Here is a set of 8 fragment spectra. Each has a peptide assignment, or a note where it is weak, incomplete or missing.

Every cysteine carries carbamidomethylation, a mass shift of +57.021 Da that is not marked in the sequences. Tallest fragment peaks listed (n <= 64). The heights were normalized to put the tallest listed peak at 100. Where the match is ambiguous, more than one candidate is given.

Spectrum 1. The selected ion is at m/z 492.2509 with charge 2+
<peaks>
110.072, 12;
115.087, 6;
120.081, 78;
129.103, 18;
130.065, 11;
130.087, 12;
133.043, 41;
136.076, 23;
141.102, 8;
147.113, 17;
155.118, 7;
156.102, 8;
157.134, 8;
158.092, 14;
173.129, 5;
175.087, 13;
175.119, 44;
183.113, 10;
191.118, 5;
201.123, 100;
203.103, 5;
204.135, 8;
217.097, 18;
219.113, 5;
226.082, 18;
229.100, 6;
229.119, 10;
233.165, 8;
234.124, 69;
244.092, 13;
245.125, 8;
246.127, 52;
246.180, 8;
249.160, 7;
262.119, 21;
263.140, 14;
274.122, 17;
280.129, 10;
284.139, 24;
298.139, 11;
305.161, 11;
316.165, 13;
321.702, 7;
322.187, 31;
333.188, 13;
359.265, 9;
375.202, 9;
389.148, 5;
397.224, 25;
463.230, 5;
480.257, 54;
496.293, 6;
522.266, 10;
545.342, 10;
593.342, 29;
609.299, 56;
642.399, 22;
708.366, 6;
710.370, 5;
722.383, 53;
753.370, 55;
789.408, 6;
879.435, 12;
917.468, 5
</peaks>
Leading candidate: NFLSAEFR (confidence 0.98)
Chemical formula: C45H66N12O13; Stretches of unproven order: N1-F2, A5-E6
Identified fragments: [(120.08, "immonium F"), (158.09, "y1-NH3"), (175.12, "y1"), (234.12, "a2"), (262.12, "b2"), (305.16, "y2-NH3"), (322.19, "y2"), (375.20, "b3"), (522.27, "y4"), (609.30, "y5"), (722.38, "y6")]

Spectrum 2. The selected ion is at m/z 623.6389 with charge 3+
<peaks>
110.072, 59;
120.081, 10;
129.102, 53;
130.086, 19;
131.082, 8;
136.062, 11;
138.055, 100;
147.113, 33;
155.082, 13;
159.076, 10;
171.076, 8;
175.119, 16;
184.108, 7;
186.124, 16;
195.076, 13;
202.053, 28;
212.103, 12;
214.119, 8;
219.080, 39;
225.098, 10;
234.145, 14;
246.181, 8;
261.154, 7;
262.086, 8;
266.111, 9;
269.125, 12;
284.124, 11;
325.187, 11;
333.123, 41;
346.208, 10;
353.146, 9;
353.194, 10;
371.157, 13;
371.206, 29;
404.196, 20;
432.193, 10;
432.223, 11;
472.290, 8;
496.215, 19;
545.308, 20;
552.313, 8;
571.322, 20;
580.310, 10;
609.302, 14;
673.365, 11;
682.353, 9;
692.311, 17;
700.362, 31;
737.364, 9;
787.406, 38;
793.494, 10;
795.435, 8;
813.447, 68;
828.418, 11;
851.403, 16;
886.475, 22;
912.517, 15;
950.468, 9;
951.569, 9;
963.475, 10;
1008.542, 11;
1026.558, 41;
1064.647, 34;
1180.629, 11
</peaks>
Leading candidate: NPNTNQHLVNGALSSM(ox)R (confidence 0.90)
Chemical formula: C75H125N27O27S; Stretches of unproven order: N1-P2, N3-L8, G11-A12, S14-M16
Identified fragments: [(110.07, "immonium H"), (175.12, "y1"), (184.11, "a2"), (195.08, "b2-NH3"), (212.10, "b2"), (432.22, "y4-CH4SO"), (496.22, "y4"), (545.31, "y5-CH4SO"), (609.30, "y5"), (673.37, "y7-CH4SO"), (737.36, "y7"), (787.41, "y8-CH4SO"), (851.40, "y8"), (886.48, "y9-CH4SO"), (950.47, "y9")]

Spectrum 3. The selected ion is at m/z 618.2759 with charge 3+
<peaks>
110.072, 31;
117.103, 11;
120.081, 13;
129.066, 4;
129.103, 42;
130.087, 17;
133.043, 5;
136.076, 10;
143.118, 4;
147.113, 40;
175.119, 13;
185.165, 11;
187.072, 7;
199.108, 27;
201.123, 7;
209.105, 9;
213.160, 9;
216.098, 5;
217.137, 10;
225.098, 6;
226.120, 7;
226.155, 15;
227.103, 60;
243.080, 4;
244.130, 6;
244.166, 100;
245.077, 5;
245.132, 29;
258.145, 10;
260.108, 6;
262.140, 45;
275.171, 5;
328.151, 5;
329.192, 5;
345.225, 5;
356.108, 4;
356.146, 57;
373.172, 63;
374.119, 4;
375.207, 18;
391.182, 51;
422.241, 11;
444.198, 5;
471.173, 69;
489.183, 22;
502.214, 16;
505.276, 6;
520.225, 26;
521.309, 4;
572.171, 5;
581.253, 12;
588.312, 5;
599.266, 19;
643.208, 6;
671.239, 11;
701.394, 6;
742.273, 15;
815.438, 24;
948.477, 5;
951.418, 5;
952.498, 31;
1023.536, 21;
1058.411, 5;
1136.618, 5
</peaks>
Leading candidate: VCCNHAVTNEM(ox)VFQK (confidence 0.90)
Chemical formula: C76H121N23O25S3; Stretches of unproven order: V1-C2, C3-H5, V7-M11
Identified fragments: [(110.07, "immonium H"), (120.08, "immonium F"), (129.10, "y1-H2O"), (130.09, "y1-NH3"), (133.04, "immonium C(cam)"), (147.11, "y1"), (258.15, "y2-NH3"), (260.11, "b2"), (275.17, "y2"), (422.24, "y3"), (521.31, "y4"), (671.24, "b5"), (742.27, "b6"), (948.48, "y8-CH4SO")]

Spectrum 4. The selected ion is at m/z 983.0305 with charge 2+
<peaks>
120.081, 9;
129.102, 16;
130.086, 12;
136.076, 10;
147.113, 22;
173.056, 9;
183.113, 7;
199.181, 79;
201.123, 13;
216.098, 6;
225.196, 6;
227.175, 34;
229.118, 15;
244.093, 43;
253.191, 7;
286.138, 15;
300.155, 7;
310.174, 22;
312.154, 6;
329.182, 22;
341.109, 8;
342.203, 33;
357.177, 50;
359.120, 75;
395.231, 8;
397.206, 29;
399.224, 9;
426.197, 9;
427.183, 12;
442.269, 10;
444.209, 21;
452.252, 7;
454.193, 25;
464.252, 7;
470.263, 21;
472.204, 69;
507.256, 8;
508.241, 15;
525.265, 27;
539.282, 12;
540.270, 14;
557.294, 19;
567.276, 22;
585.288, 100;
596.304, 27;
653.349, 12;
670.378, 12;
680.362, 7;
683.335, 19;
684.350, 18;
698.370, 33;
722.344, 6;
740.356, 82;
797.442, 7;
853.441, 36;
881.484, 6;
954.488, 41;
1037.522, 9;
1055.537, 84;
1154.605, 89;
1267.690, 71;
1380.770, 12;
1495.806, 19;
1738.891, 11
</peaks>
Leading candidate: IIDGADIIVTTLGSAQSYK (confidence 0.99)
Chemical formula: C87H145N21O30; Stretches of unproven order: none
Identified fragments: [(129.10, "y1-H2O"), (130.09, "y1-NH3"), (136.08, "immonium Y"), (147.11, "y1"), (173.06, "DG internal"), (183.11, "VT-H2O internal"), (199.18, "a2"), (201.12, "VT internal"), (216.10, "QS internal"), (227.18, "b2"), (229.12, "ID internal"), (244.09, "DGA internal"), (286.14, "IDG internal"), (300.16, "ADI internal"), (310.17, "y2"), (329.18, "LGSA internal"), (342.20, "b3"), (357.18, "IDGA internal"), (359.12, "DGAD internal"), (397.21, "y3"), (399.22, "b4"), (442.27, "a5"), (452.25, "b5-H2O"), (470.26, "b5"), (507.26, "y4-H2O"), (508.24, "y4-NH3"), (525.27, "y4"), (557.29, "a6"), (567.28, "b6-H2O"), (585.29, "b6"), (596.30, "y5"), (670.38, "a7"), (680.36, "b7-H2O"), (683.34, "y6"), (698.37, "b7"), (722.34, "y7-H2O"), (740.36, "y7"), (853.44, "y8"), (954.49, "y9"), (1037.52, "y10-H2O"), (1055.54, "y10"), (1154.61, "y11"), (1267.69, "y12"), (1380.77, "y13"), (1495.81, "y14"), (1738.89, "y17")]

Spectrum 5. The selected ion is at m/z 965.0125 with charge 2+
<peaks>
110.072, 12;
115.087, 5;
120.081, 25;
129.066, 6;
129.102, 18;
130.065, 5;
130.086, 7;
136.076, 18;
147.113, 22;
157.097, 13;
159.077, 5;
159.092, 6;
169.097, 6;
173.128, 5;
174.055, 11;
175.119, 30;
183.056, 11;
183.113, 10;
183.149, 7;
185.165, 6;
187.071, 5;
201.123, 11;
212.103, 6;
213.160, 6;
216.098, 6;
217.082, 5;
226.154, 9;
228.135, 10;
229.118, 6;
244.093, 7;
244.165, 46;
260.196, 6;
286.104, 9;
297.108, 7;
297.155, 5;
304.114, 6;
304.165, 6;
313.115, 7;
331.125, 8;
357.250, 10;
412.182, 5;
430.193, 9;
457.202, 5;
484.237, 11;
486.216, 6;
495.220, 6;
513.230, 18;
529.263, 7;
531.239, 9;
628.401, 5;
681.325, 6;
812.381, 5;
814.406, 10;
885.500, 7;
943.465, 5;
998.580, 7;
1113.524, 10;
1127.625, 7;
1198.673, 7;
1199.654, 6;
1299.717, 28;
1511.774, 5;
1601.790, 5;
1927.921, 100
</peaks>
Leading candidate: VGASDTVTAELDAASALLPK (confidence 0.99)
Chemical formula: C83H141N21O31; Stretches of unproven order: V1-G2, S4-D5, D12-A14, S15-L17
Identified fragments: [(129.10, "a2"), (130.09, "y1-NH3"), (147.11, "y1"), (157.10, "b2"), (216.10, "GAS internal"), (226.15, "y2-H2O"), (228.14, "b3"), (244.17, "y2"), (286.10, "SDT-H2O internal"), (297.16, "b4-H2O"), (304.11, "SDT internal"), (331.13, "GASD internal"), (357.25, "y3"), (412.18, "b5-H2O"), (430.19, "b5"), (513.23, "b6-H2O"), (531.24, "b6"), (628.40, "y6"), (885.50, "y9"), (998.58, "y10"), (1127.63, "y11"), (1198.67, "y12"), (1299.72, "y13")]

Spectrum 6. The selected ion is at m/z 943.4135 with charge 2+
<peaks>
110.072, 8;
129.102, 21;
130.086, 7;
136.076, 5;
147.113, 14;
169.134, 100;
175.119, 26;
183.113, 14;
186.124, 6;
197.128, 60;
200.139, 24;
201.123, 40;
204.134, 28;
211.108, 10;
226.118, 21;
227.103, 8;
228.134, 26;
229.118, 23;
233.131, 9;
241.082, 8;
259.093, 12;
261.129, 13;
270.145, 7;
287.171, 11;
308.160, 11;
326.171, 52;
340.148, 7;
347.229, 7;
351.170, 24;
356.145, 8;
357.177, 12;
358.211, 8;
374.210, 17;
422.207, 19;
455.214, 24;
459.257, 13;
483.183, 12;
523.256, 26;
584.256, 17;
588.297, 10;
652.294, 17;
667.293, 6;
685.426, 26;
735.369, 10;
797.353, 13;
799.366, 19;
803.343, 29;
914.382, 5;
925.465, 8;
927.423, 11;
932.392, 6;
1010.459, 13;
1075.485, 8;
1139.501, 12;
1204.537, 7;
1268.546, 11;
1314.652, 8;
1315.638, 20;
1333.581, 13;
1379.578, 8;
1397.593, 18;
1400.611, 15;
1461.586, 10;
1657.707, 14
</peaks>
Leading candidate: EVPVEEEM(ox)QFETAM(ox)GK (confidence 0.99)
Chemical formula: C79H124N18O31S2; Stretches of unproven order: E1-V2, E5-M8
Identified fragments: [(129.10, "y1-H2O"), (130.09, "y1-NH3"), (147.11, "y1"), (186.12, "y2-H2O"), (201.12, "a2"), (204.13, "y2"), (211.11, "b2-H2O"), (229.12, "b2"), (287.17, "y3-CH4SO"), (308.16, "b3-H2O"), (326.17, "b3"), (351.17, "y3"), (358.21, "y4-CH4SO"), (422.21, "y4"), (455.21, "y8-H2O²⁺"), (459.26, "y5-CH4SO"), (523.26, "y5"), (584.26, "PVEEE internal"), (588.30, "y6-CH4SO"), (652.29, "y6"), (735.37, "y7-CH4SO"), (799.37, "y7"), (927.42, "y8"), (1010.46, "y9-CH4SO"), (1139.50, "y10-CH4SO"), (1268.55, "y11-CH4SO"), (1397.59, "y12-CH4SO"), (1461.59, "y12"), (1657.71, "y14")]

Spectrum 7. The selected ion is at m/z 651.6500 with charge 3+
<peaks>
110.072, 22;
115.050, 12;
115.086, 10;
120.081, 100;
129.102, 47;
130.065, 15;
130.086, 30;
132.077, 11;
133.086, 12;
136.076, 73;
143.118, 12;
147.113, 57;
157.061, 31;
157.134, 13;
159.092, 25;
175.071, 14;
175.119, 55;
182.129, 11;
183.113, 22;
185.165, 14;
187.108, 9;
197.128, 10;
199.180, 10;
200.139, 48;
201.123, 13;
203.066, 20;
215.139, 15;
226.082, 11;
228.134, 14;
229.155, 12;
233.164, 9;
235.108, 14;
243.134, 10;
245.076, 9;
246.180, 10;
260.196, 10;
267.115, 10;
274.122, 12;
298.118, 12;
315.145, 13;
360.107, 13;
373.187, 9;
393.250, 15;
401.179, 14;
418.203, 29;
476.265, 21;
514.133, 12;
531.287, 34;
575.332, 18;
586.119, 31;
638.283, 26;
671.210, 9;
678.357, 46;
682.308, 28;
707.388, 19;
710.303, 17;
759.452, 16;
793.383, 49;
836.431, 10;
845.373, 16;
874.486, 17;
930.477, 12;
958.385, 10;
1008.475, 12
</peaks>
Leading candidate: VYHGFDNM(ox)VDALVGMLR (confidence 0.90)
Chemical formula: C86H133N23O25S2; Stretches of unproven order: V1-V9, A11-L12, G14-L16
Identified fragments: [(110.07, "immonium H"), (120.08, "immonium F"), (136.08, "immonium Y"), (175.12, "y1"), (476.27, "y4"), (575.33, "y5"), (759.45, "y7"), (874.49, "y8")]

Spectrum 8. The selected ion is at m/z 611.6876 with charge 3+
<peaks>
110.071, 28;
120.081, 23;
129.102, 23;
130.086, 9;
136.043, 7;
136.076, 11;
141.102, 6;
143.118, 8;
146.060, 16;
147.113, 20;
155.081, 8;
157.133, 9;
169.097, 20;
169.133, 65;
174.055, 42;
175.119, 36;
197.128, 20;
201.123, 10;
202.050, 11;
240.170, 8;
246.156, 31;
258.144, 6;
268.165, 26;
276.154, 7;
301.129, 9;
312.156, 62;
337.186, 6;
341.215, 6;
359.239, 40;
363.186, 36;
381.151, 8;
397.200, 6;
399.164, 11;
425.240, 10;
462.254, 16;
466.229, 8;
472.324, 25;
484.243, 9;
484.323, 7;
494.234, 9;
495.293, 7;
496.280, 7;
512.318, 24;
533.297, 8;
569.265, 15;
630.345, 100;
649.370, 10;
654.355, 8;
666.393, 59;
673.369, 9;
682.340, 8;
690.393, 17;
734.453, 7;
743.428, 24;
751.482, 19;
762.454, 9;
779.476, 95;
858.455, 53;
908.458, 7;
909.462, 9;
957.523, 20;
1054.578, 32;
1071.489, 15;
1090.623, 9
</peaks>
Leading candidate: KGVNLPGLPVDLPAVSEK (confidence 0.65) / KGVNLPGIPVDLPAVSEK (confidence 0.35)
Identified fragments (top candidate): [(129.10, "y1-H2O"), (130.09, "y1-NH3"), (147.11, "y1"), (155.08, "PG internal"), (169.10, "b2-NH3"), (169.13, "PV-CO internal"), (197.13, "PV internal"), (258.14, "y2-H2O"), (268.17, "b3-NH3"), (276.15, "y2"), (312.16, "PVD internal"), (363.19, "y3"), (425.24, "LPVD internal"), (462.25, "y4"), (484.24, "PAVSE internal"), (484.32, "a5"), (495.29, "b5-NH3"), (512.32, "b5"), (533.30, "y5"), (630.35, "y6"), (649.37, "b7-NH3"), (666.39, "b7"), (743.43, "y7"), (751.48, "a8"), (762.45, "b8-NH3"), (779.48, "b8"), (858.46, "y8"), (957.52, "y9"), (1054.58, "y10"), (1090.62, "b11")]

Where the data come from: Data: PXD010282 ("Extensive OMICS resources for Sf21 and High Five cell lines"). Species listed for the study: Spodoptera frugiperda and Trichoplusia ni. Cleaved with trypsin. Fragment m/z values are singly charged equivalents where a charge could be assigned, and as recorded otherwise.